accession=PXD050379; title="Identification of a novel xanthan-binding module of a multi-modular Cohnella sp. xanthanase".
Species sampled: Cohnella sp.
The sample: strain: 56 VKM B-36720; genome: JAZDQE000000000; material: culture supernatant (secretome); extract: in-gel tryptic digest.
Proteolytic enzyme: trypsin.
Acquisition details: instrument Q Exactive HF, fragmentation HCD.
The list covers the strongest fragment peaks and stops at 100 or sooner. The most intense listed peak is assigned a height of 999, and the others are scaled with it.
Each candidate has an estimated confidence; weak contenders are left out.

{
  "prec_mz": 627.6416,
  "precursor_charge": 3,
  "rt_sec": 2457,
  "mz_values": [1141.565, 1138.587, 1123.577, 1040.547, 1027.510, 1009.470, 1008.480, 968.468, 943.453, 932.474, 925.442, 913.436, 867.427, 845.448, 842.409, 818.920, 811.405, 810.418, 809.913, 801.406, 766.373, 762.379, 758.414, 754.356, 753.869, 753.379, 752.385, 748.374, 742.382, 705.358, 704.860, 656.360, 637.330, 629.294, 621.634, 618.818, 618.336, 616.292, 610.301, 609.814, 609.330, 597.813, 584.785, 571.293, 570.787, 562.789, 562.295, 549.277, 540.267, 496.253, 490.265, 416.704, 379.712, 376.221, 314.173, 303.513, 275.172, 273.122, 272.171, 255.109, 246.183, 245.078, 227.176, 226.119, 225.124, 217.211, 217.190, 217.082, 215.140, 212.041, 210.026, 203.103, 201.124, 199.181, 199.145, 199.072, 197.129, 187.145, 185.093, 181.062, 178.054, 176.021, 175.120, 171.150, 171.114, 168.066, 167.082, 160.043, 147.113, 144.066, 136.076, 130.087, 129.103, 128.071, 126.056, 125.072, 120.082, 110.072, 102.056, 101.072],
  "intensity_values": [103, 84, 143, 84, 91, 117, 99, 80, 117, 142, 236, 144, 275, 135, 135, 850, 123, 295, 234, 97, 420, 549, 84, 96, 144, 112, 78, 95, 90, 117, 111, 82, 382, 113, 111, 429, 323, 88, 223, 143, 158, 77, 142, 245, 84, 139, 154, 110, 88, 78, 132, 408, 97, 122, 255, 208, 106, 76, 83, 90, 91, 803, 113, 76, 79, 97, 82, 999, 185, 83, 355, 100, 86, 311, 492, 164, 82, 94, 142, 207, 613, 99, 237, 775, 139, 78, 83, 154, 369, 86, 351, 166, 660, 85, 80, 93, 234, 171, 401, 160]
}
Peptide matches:
#1 DEIDRIGNTTEFNTQK (99%)
Modified residues: none
Molecular formula: C78H125N23O31
Monoisotopic mass: 1879.8912 Da
Share of listed intensity explained: 42%
Bonds covered: 13 of 15
Protein match: Flagellin (KB449_35815, A0ABT6TU15)
Neutral mass: 1879.903 Da
Ions assigned:
| m/z | ion |
|---|---|
| 217.08 | a2 |
| 818.92 | y14(2+) |
| 245.08 | b2 |
| 129.10 | y1-18 |
| 762.38 | y13(2+) |
| 766.37 | y6 |
| 102.06 | immonium E |
| 637.33 | y5 |
| 147.11 | y1 |
| 810.42 | y14-17(2+) |
| 867.43 | y7 |
| 120.08 | immonium F |
| 809.91 | y14-18(2+) |
| 130.09 | y1-17 |
| 101.07 | immonium Q |
| 753.87 | y13-17(2+) |
| 913.44 | b8 |
| 490.27 | y4 |
| 376.22 | y3 |
| 705.36 | y12(2+) iso1 |
| 629.29 | b5 |
| 753.38 | y13-18(2+) |
| 621.63 | parent-18(3+) |
| 704.86 | y12(2+) |
| 275.17 | y2 |
| 748.37 | y6-18 |
| 742.38 | b6 |
| 255.11 | internal GNT-18 |
| 968.47 | y8 |
| 273.12 | internal GNT |